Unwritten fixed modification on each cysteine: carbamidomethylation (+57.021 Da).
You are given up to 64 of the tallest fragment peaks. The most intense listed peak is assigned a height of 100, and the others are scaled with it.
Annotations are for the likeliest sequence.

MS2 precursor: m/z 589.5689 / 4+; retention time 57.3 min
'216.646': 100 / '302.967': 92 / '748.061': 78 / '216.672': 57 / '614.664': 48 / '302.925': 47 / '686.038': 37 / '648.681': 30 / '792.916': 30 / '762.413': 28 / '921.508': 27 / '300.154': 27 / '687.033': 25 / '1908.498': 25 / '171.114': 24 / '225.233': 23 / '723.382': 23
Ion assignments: 762.413 y_7, 792.916 y_14 2+, 921.508 y_17 2+, 614.664 y_17 3+, 686.038 y_19 3+, 748.061 y_21 3+, 171.114 b_2, 300.154 b_3
Peptide matches:
- LGELTGTVKESLHEVSKSDLGR 90%
Modified residues: none; Precursor error: +1.0 ppm; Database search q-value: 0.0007; From protein: Mitochondrial import inner membrane translocase subunit TIM44 (TIMM44, O43615); Organism: Homo sapiens

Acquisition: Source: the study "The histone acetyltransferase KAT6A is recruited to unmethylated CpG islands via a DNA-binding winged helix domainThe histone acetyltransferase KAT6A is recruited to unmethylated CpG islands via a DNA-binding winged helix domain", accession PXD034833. The sample is from Homo sapiens. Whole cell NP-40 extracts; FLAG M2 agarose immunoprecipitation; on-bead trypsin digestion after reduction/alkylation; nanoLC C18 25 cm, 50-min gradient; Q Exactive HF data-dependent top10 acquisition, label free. Sample conditions: strain: HEK293; material: cells; extract: FLAG immunoprecipitation. Digest: trypsin. Fragmentation by HCD; spectra measured on Q Exactive HF.